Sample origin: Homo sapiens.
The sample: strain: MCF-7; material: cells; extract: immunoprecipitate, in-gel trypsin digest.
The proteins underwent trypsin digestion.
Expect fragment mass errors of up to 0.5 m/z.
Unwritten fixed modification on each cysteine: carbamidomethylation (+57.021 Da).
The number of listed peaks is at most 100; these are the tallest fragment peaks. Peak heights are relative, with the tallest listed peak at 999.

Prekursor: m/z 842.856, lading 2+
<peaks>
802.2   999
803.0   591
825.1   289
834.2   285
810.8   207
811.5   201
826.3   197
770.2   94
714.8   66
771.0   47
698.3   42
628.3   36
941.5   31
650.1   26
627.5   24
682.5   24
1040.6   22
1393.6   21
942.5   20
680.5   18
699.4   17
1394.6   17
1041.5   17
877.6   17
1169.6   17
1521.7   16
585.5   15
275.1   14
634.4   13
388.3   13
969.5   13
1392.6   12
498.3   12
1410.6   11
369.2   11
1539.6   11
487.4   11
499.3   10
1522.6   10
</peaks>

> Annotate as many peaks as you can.
y5 at 698.3 | y7 +DK at 941.5 | y8 +V at 1040.6 | y10²⁺ +EE at 650.1 | y11²⁺ +E at 714.8 | b5-H2O at 627.5 | b5-NH3 at 628.3 | b11-NH3 at 1393.6 | y12-H2O²⁺ or b12²⁺ at 770.2 | precursor-H2O²⁺ at 834.2 | y5 isotope at 699.4 | y7 isotope at 942.5 | y8 isotope at 1041.5 | b11-NH3 isotope at 1394.6

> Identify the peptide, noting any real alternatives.
QEEEEVDKM[+15.9949]M[+15.9949]EQK (99%)

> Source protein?
G protein pathway suppressor 2 (GPS2, Q13227), residues 31 to 43.

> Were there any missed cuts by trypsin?
No cut occurred after K8, so the count is 1.

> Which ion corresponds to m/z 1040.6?
It is y8 at m/z 1040.6: the last 8 residues (VDKMMEQK), charge 1+.